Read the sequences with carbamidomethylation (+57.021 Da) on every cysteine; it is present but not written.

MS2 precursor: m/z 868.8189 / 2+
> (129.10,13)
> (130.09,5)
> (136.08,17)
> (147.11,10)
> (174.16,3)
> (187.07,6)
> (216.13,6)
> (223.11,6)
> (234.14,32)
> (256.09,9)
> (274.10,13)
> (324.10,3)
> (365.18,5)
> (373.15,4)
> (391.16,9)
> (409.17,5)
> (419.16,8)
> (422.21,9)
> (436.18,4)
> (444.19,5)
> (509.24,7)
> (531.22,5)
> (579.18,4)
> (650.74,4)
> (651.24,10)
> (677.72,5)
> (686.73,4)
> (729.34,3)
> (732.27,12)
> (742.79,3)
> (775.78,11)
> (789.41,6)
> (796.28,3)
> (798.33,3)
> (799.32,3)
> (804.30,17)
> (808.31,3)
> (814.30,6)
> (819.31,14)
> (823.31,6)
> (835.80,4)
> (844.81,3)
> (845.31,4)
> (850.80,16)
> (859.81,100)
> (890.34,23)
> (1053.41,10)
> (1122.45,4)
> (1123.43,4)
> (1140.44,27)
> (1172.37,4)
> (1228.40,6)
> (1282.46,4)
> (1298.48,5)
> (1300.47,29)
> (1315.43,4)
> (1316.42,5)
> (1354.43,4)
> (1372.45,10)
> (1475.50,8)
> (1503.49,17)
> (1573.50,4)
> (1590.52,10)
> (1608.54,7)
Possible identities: no confident match
Precursor neutral mass: 1735.623 Da

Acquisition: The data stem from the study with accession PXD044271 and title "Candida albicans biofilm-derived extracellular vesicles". This one is from Candida albicans. Sample details: strain: SC5314; material: biofilm-derived extracellular vesicles; medium: RPMI 1640 with HEPES; time: 48 h biofilm growth. Digestion of the proteins employed trypsin. Measurements were performed with Q Exactive HF as the instrument.